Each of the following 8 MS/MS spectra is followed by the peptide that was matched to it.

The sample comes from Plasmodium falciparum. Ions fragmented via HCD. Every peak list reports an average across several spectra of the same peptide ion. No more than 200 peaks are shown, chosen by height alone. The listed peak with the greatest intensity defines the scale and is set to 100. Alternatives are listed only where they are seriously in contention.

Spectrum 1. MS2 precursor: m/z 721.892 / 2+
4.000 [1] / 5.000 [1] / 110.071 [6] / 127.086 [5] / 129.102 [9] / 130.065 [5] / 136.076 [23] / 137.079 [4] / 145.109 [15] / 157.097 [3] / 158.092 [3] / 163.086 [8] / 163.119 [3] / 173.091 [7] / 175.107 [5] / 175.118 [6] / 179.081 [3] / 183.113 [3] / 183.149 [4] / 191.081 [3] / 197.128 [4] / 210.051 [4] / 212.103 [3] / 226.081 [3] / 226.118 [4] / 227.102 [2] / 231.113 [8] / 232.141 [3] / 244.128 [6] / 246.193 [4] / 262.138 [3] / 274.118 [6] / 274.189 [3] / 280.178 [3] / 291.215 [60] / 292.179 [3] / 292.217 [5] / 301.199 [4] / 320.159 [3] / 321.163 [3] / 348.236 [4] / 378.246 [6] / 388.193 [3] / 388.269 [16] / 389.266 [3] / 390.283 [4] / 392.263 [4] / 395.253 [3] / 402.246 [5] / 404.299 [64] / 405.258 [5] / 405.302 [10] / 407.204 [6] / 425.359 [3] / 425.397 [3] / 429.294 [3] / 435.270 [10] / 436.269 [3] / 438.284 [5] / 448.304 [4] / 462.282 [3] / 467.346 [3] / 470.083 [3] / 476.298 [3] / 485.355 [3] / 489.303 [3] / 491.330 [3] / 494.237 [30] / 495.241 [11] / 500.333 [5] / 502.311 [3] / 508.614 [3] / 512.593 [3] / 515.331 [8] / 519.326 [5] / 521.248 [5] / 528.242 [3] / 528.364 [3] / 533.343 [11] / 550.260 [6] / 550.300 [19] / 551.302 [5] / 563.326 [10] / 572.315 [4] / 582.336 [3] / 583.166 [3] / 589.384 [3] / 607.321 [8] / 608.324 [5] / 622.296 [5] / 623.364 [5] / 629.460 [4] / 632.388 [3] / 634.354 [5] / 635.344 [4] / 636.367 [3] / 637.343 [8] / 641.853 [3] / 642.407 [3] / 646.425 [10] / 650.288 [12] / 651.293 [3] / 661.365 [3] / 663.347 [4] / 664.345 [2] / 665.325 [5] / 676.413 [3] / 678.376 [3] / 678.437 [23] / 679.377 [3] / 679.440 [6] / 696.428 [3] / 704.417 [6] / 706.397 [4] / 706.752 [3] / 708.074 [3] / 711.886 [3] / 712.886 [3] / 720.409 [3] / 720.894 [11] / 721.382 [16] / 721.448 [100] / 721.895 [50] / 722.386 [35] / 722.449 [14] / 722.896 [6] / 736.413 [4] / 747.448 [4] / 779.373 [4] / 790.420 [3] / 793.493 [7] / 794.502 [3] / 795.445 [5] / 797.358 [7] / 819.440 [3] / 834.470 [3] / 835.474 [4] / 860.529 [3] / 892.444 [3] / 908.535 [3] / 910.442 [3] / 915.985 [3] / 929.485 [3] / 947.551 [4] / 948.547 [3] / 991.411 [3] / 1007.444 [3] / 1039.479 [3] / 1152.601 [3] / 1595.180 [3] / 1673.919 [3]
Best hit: (+144.10)-FDNEFIELK(+144.10)
Match probability: 0.99
Cleavages seen: 8 of 8
Ions assigned:
- 145.109: intact tag
- 274.189: y1-NH3
- 291.215: y1
- 292.179: b1
- 292.217: y1 iso1
- 404.299: y2
- 405.302: y2 iso1
- 407.204: b2
- 515.331: y3-H2O
- 521.248: b3
- 533.343: y3
- 622.296: a4
- 646.425: y4
- 650.288: b4
- 651.293: b4 iso1
- 712.886: precursor-H2O 2+
- 721.895: precursor 2+
- 722.386: precursor 2+ iso1
- 722.896: precursor 2+ iso2
- 793.493: y5
- 794.502: y5 iso1
- 797.358: b5
- 910.442: b6
- 1039.479: b7

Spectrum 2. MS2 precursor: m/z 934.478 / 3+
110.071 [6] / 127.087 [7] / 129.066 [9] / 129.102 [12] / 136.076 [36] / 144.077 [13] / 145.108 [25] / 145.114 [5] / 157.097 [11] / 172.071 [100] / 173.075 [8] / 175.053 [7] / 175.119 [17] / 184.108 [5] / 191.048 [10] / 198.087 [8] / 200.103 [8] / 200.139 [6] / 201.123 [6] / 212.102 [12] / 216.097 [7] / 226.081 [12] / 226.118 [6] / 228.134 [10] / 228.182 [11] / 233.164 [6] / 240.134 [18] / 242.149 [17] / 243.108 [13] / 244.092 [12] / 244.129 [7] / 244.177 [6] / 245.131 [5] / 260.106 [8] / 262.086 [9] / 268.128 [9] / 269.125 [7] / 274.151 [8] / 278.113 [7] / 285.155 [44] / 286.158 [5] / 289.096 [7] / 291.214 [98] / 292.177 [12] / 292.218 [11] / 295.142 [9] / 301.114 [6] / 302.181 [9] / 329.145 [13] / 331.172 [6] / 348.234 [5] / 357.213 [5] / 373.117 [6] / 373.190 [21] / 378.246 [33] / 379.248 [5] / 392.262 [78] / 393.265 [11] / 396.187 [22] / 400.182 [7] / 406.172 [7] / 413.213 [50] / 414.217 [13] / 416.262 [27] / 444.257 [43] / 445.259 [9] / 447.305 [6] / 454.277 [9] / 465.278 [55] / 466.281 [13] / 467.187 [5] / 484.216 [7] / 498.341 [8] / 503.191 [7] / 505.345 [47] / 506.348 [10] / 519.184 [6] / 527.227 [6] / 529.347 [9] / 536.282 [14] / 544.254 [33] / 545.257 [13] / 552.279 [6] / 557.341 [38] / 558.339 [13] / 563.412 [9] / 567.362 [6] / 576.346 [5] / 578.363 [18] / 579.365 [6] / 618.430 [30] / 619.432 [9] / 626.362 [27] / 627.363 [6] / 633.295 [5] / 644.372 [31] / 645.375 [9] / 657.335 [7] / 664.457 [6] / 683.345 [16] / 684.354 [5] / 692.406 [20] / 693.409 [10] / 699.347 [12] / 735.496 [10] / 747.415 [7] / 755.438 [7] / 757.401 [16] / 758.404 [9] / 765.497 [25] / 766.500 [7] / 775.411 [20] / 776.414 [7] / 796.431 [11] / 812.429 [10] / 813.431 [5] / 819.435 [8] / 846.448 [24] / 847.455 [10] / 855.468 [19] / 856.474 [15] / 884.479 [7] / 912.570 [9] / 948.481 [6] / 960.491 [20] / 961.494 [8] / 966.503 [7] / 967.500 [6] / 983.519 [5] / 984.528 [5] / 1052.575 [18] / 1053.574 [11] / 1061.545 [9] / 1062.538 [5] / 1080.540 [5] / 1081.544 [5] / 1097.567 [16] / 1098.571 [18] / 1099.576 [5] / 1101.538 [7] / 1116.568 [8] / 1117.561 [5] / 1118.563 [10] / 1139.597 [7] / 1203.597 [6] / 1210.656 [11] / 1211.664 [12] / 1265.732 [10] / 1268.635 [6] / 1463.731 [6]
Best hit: (+144.10)-EGLLSMANTGPNTNGC(+57.02)QFFIITK(+144.10)
Match probability: 0.99
Cleavages seen: 16 of 22
Ions assigned:
- 145.108: intact tag
- 269.125: int(GPN)
- 274.151: b1
- 291.214: y1
- 292.218: y1 iso1
- 331.172: b2
- 392.262: y2
- 393.265: y2 iso1
- 416.262: a3
- 444.257: b3
- 445.259: b3 iso1
- 484.216: int(PNTNG)
- 505.345: y3
- 506.348: y3 iso1
- 529.347: a4
- 536.282: int(QFFI)
- 557.341: b4
- 558.339: b4 iso1
- 618.430: y4
- 619.432: y4 iso1
- 626.362: b5-H2O
- 627.363: b5-H2O iso1
- 644.372: b5
- 645.375: b5 iso1
- 747.415: a6
- 757.401: b6-H2O
- 758.404: b6-H2O iso1
- 765.497: y5
- 766.500: y5 iso1
- 775.411: b6
- 776.414: b6 iso1
- 846.448: b7
- 847.455: b7 iso1
- 912.570: y6
- 960.491: b8
- 961.494: b8 iso1
- 1061.545: b9
- 1062.538: b9 iso1
- 1101.538: b10-NH3
- 1118.563: b10

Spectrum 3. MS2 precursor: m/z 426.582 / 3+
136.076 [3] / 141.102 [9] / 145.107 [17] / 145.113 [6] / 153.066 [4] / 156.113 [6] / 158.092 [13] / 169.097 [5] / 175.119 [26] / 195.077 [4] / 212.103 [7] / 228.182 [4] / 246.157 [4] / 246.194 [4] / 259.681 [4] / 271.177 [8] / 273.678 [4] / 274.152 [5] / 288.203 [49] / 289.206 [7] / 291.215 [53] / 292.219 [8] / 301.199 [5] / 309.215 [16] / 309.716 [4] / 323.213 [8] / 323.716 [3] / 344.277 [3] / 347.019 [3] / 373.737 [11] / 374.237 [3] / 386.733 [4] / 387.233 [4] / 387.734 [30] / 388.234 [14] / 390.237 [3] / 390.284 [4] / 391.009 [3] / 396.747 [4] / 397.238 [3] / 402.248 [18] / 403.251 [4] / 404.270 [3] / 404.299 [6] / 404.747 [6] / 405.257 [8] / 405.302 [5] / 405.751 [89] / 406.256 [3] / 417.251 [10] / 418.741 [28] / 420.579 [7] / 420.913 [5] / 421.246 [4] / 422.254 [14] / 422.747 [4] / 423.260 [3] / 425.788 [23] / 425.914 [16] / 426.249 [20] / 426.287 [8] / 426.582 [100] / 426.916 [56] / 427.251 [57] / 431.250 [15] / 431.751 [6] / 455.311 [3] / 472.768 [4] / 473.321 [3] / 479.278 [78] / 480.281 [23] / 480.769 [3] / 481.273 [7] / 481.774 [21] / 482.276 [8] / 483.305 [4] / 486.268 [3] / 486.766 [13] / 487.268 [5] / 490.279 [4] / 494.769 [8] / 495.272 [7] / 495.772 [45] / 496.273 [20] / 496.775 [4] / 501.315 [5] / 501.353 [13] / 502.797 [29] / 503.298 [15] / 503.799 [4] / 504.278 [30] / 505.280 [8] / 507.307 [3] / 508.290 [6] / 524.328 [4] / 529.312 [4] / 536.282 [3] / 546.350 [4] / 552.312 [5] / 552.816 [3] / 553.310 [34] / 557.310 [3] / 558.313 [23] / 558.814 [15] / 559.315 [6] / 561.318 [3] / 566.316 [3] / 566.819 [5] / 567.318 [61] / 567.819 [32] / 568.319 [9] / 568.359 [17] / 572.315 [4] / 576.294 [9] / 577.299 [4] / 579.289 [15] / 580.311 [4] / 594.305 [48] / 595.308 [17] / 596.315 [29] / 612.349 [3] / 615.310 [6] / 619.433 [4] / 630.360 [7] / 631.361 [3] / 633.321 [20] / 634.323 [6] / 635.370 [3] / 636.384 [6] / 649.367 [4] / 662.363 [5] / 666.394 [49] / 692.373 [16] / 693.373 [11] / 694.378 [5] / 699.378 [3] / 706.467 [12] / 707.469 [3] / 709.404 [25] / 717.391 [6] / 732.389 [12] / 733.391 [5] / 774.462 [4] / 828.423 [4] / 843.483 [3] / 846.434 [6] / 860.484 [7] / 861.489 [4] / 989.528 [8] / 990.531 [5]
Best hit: (+144.10)-EK(+144.10)VESELR
Match probability: 0.99
Cleavages seen: 7 of 7
Ions assigned:
- 145.107: intact tag
- 158.092: y1-NH3
- 175.119: y1
- 246.157: a1
- 271.177: y2-NH3
- 273.678: b2 2+
- 274.152: b1
- 288.203: y2
- 289.206: y2 iso1
- 323.213: b3 2+
- 323.716: b3 2+ iso1
- 387.734: b4 2+
- 388.234: b4 2+ iso1
- 420.579: precursor-H2O 3+
- 420.913: precursor-H2O 3+ iso1
- 421.246: precursor-H2O 3+ iso2
- 426.582: precursor 3+
- 426.916: precursor 3+ iso1
- 427.251: precursor 3+ iso2
- 431.250: b5 2+
- 431.751: b5 2+ iso1
- 483.305: int(K(+144.10)VE-H2O)
- 486.268: y4-H2O
- 486.766: b6-H2O 2+
- 487.268: b6-H2O 2+ iso1
- 495.772: b6 2+
- 496.273: b6 2+ iso1
- 496.775: b6 2+ iso2
- 501.315: int(K(+144.10)VE)
- 502.797: y7 2+
- 503.298: y7 2+ iso1
- 503.799: y7 2+ iso2
- 504.278: y4
- 505.280: y4 iso1
- 546.350: b2
- 552.312: b7 2+
- 552.816: b7 2+ iso1
- 615.310: y5-H2O
- 633.321: y5
- 634.323: y5 iso1
- 732.389: y6
- 733.391: y6 iso1
- 774.462: b4
- 843.483: b5-H2O

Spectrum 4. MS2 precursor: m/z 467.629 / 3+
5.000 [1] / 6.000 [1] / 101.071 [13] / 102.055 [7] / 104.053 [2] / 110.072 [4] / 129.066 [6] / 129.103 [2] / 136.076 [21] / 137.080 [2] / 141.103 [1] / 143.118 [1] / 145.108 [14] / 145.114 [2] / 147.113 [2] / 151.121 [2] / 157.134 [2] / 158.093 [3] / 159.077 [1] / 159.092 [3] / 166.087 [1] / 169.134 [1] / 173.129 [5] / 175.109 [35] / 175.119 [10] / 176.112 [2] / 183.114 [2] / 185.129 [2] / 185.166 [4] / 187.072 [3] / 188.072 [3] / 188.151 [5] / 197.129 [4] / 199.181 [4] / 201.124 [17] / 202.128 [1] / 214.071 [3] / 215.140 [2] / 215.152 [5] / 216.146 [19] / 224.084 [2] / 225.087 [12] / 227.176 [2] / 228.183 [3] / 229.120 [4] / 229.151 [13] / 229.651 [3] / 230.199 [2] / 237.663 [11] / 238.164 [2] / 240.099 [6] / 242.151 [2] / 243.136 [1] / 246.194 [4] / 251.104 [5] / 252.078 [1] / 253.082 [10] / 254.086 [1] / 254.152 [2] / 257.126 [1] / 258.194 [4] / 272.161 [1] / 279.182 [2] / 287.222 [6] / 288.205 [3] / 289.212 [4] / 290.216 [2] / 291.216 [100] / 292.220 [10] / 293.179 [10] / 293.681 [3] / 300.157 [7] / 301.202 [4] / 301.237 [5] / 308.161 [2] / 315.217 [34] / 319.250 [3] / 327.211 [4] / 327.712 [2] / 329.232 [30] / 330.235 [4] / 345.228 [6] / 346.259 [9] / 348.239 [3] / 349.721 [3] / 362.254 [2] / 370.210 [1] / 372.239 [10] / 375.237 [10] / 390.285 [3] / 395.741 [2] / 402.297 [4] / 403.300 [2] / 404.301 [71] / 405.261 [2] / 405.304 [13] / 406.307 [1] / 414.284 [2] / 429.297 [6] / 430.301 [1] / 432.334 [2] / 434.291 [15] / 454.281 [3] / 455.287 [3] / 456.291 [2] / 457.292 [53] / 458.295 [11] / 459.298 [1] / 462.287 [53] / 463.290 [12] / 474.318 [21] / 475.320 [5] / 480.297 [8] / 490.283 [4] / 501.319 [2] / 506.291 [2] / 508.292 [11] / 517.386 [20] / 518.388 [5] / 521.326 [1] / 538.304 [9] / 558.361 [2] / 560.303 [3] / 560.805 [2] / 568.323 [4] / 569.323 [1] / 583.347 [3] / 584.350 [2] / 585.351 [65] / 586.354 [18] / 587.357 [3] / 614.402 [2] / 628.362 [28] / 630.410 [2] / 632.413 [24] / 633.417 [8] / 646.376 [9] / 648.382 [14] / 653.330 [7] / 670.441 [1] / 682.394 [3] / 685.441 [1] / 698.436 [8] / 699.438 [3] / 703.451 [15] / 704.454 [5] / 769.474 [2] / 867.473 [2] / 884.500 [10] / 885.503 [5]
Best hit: (+144.10)-AIQQLADIIK(+144.10)
Match probability: 0.99
Cleavages seen: 9 of 9
Ions assigned:
- 101.071: Imm-Q
- 145.108: intact tag
- 157.134: int(LA-CO)
- 159.077: int(AD-CO)
- 185.129: int(LA)
- 187.072: int(AD)
- 188.151: a1
- 199.181: int(II-CO)
- 201.124: int(DI-CO)
- 202.128: int(DI-CO) iso1
- 216.146: b1
- 227.176: int(II)
- 229.120: int(DI)
- 242.151: int(IQ)
- 257.126: int(QQ)
- 291.216: y1
- 292.220: y1 iso1
- 300.157: int(LAD)
- 301.237: a2
- 329.232: b2
- 330.235: b2 iso1
- 370.210: int(IQQ)
- 404.301: y2
- 405.304: y2 iso1
- 406.307: y2 iso2
- 429.297: a3
- 430.301: a3 iso1
- 457.292: b3
- 458.295: b3 iso1
- 459.298: b3 iso2
- 517.386: y3
- 518.388: y3 iso1
- 568.323: b4-NH3
- 569.323: b4-NH3 iso1
- 585.351: b4
- 586.354: b4 iso1
- 587.357: b4 iso2
- 614.402: y4-H2O
- 632.413: y4
- 633.417: y4 iso1
- 670.441: a5
- 685.441: y5-H2O
- 698.436: b5
- 699.438: b5 iso1
- 703.451: y5
- 704.454: y5 iso1
- 769.474: b6
- 867.473: b7-NH3
- 884.500: b7
- 885.503: b7 iso1

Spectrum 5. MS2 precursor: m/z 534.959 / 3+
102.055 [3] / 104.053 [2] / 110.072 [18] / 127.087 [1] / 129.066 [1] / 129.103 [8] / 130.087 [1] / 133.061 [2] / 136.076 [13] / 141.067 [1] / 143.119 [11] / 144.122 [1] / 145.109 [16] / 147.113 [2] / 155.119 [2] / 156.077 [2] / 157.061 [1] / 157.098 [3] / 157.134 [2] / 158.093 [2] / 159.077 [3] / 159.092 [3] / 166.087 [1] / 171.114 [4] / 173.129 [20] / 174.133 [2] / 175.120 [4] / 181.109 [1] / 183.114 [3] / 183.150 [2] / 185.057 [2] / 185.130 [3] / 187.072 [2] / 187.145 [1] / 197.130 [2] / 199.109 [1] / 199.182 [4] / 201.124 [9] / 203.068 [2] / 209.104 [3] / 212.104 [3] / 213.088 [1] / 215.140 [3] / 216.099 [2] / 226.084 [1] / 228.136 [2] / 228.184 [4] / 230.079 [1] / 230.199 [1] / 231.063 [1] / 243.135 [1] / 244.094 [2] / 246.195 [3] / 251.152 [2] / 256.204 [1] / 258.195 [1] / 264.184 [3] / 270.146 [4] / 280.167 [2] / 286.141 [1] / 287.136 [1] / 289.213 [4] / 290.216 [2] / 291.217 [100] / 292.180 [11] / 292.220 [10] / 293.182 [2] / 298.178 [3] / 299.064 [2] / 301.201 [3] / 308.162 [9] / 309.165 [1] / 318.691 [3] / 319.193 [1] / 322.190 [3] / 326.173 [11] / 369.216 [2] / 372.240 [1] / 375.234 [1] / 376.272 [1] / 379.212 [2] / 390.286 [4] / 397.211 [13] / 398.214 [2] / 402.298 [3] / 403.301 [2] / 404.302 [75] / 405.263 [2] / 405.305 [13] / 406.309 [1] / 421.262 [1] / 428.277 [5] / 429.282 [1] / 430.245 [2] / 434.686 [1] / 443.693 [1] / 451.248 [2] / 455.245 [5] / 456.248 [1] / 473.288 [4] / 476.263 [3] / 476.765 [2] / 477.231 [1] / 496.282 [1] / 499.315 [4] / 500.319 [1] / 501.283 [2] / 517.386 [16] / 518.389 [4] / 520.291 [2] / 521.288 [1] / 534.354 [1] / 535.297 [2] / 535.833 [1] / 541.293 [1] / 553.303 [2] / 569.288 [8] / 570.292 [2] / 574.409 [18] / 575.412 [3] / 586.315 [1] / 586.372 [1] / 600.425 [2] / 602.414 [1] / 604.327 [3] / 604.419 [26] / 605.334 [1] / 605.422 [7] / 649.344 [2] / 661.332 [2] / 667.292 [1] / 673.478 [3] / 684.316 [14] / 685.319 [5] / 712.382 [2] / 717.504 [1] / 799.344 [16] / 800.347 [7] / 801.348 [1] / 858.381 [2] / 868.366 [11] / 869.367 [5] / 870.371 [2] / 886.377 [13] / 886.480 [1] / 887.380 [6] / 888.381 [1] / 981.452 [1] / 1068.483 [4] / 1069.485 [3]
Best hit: (+144.10)-FYNDDSLSLIK(+144.10)
Match probability: 0.99
Cleavages seen: 10 of 10
Ions assigned:
- 136.076: Imm-Y
- 145.109: intact tag
- 173.129: int(SL-CO)
- 174.133: int(SL-CO) iso1
- 183.114: int(SL-H2O)
- 185.057: int(DS-H2O)
- 201.124: int(SL)
- 203.068: int(DS)
- 230.079: int(ND)
- 231.063: int(DD)
- 264.184: a1
- 291.217: y1
- 292.180: b1
- 292.220: y1 iso1
- 293.182: b1 iso1
- 404.302: y2
- 405.305: y2 iso1
- 406.309: y2 iso2
- 455.245: b2
- 456.248: b2 iso1
- 517.386: y3
- 518.389: y3 iso1
- 541.293: a3
- 569.288: b3
- 570.292: b3 iso1
- 604.419: y4
- 605.422: y4 iso1
- 667.292: b4-NH3
- 684.316: b4
- 685.319: b4 iso1
- 717.504: y5
- 799.344: b5
- 800.347: b5 iso1
- 801.348: b5 iso2
- 858.381: a6
- 868.366: b6-H2O
- 869.367: b6-H2O iso1
- 870.371: b6-H2O iso2
- 886.377: b6
- 887.380: b6 iso1
- 888.381: b6 iso2
- 981.452: b7-H2O
- 1068.483: b8-H2O
- 1069.485: b8-H2O iso1

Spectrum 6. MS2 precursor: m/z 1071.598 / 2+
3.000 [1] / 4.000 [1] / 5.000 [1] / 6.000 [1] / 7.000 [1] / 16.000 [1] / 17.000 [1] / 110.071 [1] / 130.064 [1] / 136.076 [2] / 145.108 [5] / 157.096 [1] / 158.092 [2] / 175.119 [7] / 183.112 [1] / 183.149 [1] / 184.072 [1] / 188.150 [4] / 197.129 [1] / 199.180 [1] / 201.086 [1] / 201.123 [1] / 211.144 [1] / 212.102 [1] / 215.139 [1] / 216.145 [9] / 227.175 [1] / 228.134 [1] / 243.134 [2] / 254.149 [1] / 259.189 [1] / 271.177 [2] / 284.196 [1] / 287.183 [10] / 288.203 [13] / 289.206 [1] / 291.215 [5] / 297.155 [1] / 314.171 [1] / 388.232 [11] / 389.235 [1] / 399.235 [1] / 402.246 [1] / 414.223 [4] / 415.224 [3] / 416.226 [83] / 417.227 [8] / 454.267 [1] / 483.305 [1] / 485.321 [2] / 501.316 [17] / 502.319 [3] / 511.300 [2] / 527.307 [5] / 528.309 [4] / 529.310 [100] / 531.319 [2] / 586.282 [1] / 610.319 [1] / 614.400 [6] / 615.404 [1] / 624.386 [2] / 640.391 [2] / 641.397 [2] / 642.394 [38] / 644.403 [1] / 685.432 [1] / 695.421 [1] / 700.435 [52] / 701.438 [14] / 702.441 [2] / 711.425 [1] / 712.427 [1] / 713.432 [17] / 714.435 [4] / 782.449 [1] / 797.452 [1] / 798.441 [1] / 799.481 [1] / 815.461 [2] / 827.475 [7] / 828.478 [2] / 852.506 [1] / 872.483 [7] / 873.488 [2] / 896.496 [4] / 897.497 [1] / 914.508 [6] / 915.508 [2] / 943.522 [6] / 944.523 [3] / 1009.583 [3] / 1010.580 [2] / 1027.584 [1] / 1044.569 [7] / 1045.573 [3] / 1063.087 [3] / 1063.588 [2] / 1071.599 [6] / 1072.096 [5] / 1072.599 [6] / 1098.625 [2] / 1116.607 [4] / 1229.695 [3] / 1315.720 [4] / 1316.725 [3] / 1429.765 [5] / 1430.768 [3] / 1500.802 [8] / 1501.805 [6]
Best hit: (+144.10)-AAELIANSLATAGDGLIELR
Match probability: 0.99
Cleavages seen: 16 of 19
Ions assigned:
- 145.108: intact tag
- 158.092: y1-NH3
- 175.119: y1
- 183.112: int(SL-H2O)
- 188.150: a1
- 199.180: int(LI-CO)
- 201.086: int(AE)
- 201.123: int(SL)
- 215.139: int(EL-CO)
- 216.145: b1
- 227.175: int(LI)
- 243.134: int(EL)
- 259.189: a2
- 271.177: y2-NH3
- 284.196: int(GLI)
- 287.183: b2
- 288.203: y2
- 289.206: y2 iso1
- 314.171: int(AEL)
- 388.232: a3
- 389.235: a3 iso1
- 399.235: y3-H2O
- 416.226: b3
- 417.227: b3 iso1
- 501.316: a4
- 502.319: a4 iso1
- 511.300: b4-H2O
- 529.310: b4
- 614.400: a5
- 615.404: a5 iso1
- 624.386: b5-H2O
- 642.394: b5
- 685.432: a6
- 695.421: b6-H2O
- 700.435: y6
- 701.438: y6 iso1
- 702.441: y6 iso2
- 713.432: b6
- 714.435: b6 iso1
- 797.452: y7-H2O
- 798.441: y7-NH3
- 799.481: a7
- 815.461: y7
- 827.475: b7
- 828.478: b7 iso1
- 872.483: y8
- 873.488: y8 iso1
- 896.496: b8-H2O
- 897.497: b8-H2O iso1
- 914.508: b8
- 915.508: b8 iso1
- 943.522: y9
- 944.523: y9 iso1
- 1009.583: b9-H2O
- 1010.580: b9-H2O iso1
- 1027.584: b9
- 1044.569: y10
- 1045.573: y10 iso1
- 1063.087: precursor-NH3 2+
- 1063.588: precursor-NH3 2+ iso1
- 1071.599: precursor 2+
- 1072.096: precursor 2+ iso1
- 1072.599: precursor 2+ iso2
- 1098.625: b10
- 1315.720: y13
- 1316.725: y13 iso1
- 1429.765: y14
- 1430.768: y14 iso1
- 1500.802: y15
- 1501.805: y15 iso1

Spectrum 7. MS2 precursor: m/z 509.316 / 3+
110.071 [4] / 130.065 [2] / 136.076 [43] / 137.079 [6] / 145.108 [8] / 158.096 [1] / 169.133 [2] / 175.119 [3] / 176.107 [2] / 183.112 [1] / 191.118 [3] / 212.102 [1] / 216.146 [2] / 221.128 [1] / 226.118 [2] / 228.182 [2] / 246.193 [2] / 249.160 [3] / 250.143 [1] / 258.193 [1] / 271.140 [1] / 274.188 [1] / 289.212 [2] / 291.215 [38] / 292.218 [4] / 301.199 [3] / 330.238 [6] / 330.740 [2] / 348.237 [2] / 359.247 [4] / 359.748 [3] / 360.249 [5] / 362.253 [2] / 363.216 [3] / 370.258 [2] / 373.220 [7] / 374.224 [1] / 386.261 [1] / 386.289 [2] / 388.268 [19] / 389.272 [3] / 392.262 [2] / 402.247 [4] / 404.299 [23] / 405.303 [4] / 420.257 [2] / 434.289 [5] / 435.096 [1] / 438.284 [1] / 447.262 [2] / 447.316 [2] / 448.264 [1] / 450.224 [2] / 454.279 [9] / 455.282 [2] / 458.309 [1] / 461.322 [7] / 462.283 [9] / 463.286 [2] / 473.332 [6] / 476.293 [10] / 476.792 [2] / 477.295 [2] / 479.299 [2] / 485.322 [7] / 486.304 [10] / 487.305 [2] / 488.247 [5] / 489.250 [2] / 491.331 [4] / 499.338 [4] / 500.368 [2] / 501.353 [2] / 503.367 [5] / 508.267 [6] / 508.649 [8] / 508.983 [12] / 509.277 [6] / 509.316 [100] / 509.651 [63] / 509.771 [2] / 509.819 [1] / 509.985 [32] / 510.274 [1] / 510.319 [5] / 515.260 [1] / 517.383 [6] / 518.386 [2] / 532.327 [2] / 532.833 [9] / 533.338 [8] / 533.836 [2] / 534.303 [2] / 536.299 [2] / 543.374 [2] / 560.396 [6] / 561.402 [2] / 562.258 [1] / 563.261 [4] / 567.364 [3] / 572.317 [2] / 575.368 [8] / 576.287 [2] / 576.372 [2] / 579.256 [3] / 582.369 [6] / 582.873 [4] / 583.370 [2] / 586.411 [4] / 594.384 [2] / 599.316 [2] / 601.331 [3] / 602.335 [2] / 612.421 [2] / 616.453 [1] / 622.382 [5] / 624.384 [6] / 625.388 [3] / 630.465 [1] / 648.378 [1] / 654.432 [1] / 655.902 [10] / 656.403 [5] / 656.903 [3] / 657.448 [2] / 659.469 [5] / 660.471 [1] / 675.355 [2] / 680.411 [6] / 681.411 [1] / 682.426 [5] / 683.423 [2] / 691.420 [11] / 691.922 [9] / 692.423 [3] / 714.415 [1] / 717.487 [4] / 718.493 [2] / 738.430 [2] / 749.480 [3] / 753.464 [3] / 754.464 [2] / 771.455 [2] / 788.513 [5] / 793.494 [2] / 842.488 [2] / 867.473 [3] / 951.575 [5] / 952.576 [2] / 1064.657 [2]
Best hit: (+144.10)-AFVIYEVLK(+144.10)R
Match probability: 0.99
Cleavages seen: 9 of 9
Ions assigned:
- 136.076: Imm-Y
- 137.079: Imm-Y iso1
- 145.108: intact tag
- 175.119: y1
- 216.146: b1
- 330.238: y4 2+
- 330.740: y4 2+ iso1
- 363.216: b2
- 434.289: a3
- 447.316: y2
- 462.283: b3
- 463.286: b3 iso1
- 476.293: y6 2+
- 476.792: y6 2+ iso1
- 477.295: y6 2+ iso2
- 509.316: precursor 3+
- 509.651: precursor 3+ iso1
- 509.985: precursor 3+ iso2
- 510.319: precursor 3+ iso3
- 532.833: y7 2+
- 533.338: y7 2+ iso1
- 533.836: y7 2+ iso2
- 543.374: y3-NH3
- 560.396: y3
- 561.402: y3 iso1
- 575.368: b4
- 576.372: b4 iso1
- 582.369: y8 2+
- 582.873: y8 2+ iso1
- 583.370: y8 2+ iso2
- 655.902: y9 2+
- 656.403: y9 2+ iso1
- 656.903: y9 2+ iso2
- 659.469: y4
- 660.471: y4 iso1
- 738.430: b5
- 788.513: y5
- 867.473: b6
- 951.575: y6
- 952.576: y6 iso1
- 1064.657: y7

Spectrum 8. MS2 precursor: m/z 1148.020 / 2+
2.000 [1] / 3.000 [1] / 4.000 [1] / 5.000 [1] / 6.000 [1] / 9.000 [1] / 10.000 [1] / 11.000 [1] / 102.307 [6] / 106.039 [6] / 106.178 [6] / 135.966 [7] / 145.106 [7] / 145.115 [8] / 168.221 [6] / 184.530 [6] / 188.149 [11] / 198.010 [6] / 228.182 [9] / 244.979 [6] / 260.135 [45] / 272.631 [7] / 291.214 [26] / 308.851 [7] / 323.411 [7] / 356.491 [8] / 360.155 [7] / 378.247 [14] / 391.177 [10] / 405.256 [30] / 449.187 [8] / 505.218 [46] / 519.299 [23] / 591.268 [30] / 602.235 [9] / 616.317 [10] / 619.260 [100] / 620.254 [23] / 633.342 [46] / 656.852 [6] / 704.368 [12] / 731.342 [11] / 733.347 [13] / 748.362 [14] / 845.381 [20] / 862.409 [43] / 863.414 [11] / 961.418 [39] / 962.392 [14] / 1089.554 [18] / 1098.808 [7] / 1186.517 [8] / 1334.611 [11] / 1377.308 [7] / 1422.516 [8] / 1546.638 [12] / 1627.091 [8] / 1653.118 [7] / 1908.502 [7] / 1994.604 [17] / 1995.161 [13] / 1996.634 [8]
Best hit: (+144.10)-DMNNINDMNNINDNNNK(+144.10)
Match probability: 0.99
Cleavages seen: 11 of 16
Ions assigned:
- 145.106: intact tag
- 260.135: b1
- 291.214: y1
- 391.177: b2
- 405.256: y2
- 505.218: b3
- 519.299: y3
- 591.268: a4
- 602.235: b4-NH3
- 616.317: y4-NH3
- 619.260: b4
- 620.254: b4 iso1
- 633.342: y4
- 731.342: y5-NH3
- 748.362: y5
- 845.381: y6-NH3
- 862.409: y6
- 863.414: y6 iso1
- 961.418: b7
- 1334.611: y10